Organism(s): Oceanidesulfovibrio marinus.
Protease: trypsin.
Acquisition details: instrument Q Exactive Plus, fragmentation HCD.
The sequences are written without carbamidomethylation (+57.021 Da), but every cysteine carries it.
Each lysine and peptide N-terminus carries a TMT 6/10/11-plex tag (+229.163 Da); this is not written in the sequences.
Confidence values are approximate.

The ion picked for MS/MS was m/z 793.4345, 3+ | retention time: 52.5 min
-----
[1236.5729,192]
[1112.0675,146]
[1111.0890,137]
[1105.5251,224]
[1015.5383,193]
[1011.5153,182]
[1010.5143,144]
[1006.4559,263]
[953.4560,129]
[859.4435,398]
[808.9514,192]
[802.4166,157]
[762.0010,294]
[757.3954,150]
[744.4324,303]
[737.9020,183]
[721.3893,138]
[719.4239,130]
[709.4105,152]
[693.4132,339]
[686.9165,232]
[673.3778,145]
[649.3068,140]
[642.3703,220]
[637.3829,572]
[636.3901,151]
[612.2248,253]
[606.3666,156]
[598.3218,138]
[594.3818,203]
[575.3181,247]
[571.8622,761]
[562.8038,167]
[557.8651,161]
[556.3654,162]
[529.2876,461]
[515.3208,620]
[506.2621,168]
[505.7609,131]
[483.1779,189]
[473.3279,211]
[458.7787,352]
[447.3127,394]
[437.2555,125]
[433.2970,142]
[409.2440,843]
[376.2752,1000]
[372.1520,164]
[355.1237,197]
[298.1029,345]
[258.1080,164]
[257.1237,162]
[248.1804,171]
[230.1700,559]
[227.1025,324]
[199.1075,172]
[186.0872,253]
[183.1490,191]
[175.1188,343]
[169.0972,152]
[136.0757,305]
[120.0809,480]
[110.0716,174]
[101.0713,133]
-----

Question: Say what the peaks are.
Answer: 175.1188 y1 +R, 649.3068 y6, 1006.4559 y9 +DEI, 1105.5251 y10 +V, 1236.5729 y11 +M, 409.2440 b3^2 +DKD, 458.7787 b4^2 +V, 515.3208 b5^2 +L, 571.8622 b6^2 +L, 637.3829 b7^2 +M, 686.9165 b8^2 +V, 744.4324 b9^2 +D, 808.9514 b10^2 +E, 101.0713 imm Q, 230.1700 tag ion

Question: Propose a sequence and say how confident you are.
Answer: DKDVLLMVDEIQTGMGR, 99%

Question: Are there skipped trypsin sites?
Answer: 1, located after K2.

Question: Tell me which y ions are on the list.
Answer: y1, y6, y9, y10 and y11.